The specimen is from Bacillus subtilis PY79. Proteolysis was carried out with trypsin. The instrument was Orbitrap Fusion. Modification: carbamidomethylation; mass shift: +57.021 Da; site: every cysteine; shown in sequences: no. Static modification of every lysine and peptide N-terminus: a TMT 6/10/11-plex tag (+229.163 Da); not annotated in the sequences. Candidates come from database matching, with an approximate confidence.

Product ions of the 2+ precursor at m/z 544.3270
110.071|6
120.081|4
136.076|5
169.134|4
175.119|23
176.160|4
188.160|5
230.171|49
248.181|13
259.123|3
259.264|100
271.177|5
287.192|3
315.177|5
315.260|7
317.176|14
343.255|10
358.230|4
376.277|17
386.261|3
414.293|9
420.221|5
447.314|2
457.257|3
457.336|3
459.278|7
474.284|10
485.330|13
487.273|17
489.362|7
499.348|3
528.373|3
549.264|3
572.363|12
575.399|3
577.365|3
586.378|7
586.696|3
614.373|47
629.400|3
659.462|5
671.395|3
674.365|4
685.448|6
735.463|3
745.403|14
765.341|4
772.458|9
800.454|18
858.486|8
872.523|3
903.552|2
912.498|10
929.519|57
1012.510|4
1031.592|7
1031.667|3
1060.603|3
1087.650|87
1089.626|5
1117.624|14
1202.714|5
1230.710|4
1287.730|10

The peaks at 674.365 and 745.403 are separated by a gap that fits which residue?
The two peaks differ by 71.038; this matches alanine (A), residue mass 71.037.

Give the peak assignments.
175.119 y1
474.284 y3
674.365 y5
745.403 y6
343.255 b1
414.293 b2
485.330 b3
614.373 b4
800.454 b5
271.177 y2-NH3
457.257 y3-NH3
315.260 a1
457.336 a3
586.378 a4
772.458 a5
1087.650 precursor
230.171 whole tag

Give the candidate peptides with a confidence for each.
LAAEWLR
Probability: 99%

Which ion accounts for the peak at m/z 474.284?
m/z 474.284 is identified as y3, representing the last 3 residues (WLR), charge 1+.